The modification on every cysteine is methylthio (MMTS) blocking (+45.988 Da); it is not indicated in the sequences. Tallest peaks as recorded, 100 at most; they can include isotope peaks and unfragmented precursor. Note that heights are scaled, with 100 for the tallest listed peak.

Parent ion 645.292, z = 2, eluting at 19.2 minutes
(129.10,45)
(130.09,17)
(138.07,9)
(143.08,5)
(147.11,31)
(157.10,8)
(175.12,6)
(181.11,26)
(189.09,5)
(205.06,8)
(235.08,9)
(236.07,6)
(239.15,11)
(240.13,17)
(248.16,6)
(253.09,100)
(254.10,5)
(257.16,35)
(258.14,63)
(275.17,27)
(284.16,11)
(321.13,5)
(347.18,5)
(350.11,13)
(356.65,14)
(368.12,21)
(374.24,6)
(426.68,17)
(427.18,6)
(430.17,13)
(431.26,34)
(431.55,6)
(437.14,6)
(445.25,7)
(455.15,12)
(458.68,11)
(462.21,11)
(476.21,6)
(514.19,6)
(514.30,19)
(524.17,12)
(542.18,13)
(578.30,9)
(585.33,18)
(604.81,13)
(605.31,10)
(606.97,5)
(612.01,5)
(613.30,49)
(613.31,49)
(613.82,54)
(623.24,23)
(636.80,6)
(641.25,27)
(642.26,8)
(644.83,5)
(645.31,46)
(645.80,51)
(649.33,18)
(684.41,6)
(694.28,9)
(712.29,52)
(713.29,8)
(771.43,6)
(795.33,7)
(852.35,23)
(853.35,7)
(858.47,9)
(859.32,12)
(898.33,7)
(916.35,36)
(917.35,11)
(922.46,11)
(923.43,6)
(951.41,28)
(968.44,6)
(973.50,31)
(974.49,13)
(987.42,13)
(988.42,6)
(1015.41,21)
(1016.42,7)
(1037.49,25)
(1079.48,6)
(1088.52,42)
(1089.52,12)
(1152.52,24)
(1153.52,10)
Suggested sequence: HDDSSVAM[Oxidation]GVQK, 99%
Mods: oxidation on M8; Observed mass: 1288.569 Da
Peak identities: 129.10 y(1)-H2O, 130.09 y(1)-NH3, 147.11 y(1), 157.10 internal-GV, 205.06 internal-M[Oxidation]G, 235.08 b(2)-H2O, 253.09 b(2), 254.10 b(2) isotope, 257.16 y(2)-H2O, 258.14 y(2)-NH3, 275.17 y(2), 321.13 b(6)²⁺, 350.11 b(3)-H2O, 356.65 b(7)²⁺, 368.12 b(3), 374.24 y(3), 430.17 b(8)²⁺, 431.26 y(4), 437.14 b(4)-H2O, 455.15 b(4), 458.68 b(9)²⁺, 514.19 a(5), 514.30 y(5)-CH4SO, 524.17 b(5)-H2O, 542.18 b(5), 578.30 y(5), 585.33 y(6)-CH4SO, 623.24 b(6)-H2O, 641.25 b(6), 642.26 b(6) isotope, 649.33 y(6), 684.41 y(7)-CH4SO, 694.28 b(7)-H2O, 712.29 b(7), 713.29 b(7) isotope, 771.43 y(8)-CH4SO, 795.33 b(8)-CH4SO, 852.35 b(9)-CH4SO, 853.35 b(9)-CH4SO isotope, 858.47 y(9)-CH4SO, 859.32 b(8), 898.33 b(9)-H2O, 916.35 b(9), 917.35 b(9) isotope, 922.46 y(9), 951.41 b(10)-CH4SO, 973.50 y(10)-CH4SO, 974.49 y(10)-CH4SO isotope, 987.42 a(10), 988.42 a(10) isotope, 1015.41 b(10), 1016.42 b(10) isotope, 1037.49 y(10), 1079.48 b(11)-CH4SO, 1088.52 y(11)-CH4SO, 1089.52 y(11)-CH4SO isotope, 1152.52 y(11), 1153.52 y(11) isotope

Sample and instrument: Source species: Marchantia polymorpha. The peptides result from digestion with trypsin. MS/MS on Orbitrap Exploris 480, fragmentation by HCD.